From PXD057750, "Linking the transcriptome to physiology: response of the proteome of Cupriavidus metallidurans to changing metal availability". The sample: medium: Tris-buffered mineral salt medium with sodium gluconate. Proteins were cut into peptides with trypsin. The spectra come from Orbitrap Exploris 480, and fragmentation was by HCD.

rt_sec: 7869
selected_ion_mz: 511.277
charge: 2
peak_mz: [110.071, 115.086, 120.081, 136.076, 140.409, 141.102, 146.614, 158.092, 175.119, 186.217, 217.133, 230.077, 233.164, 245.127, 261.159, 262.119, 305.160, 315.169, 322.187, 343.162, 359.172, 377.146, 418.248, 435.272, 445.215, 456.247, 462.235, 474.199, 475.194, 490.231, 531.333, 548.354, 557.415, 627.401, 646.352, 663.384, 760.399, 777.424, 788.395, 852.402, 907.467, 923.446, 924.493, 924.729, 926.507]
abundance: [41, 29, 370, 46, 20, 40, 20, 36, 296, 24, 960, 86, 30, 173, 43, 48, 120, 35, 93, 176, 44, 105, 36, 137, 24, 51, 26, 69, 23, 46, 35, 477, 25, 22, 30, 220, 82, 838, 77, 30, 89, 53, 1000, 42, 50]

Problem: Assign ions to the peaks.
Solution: 120.081 Imm-F, 158.092 y1-NH3, 175.119 y1, 217.133 a2, 230.077 internal ND, 233.164 internal LF-CO, 245.127 b2, 261.159 internal LF, 262.119 internal FN, 305.160 y2-NH3, 322.187 y2, 343.162 internal NDL, 359.172 b3, 377.146 internal FND, 418.248 y3-NH3, 435.272 y3, 456.247 internal NDLL, 474.199 b4, 490.231 internal FNDL, 531.333 y4-NH3, 548.354 y4, 646.352 y5-NH3, 663.384 y5, 760.399 y6-NH3, 777.424 y6, 907.467 y7-NH3, 924.493 y7

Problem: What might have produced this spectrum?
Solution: PFNDLLFR
Certainty: 99%

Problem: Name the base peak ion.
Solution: The m/z 924.493 peak is y7, meaning the last 7 residues (FNDLLFR), charge 1+.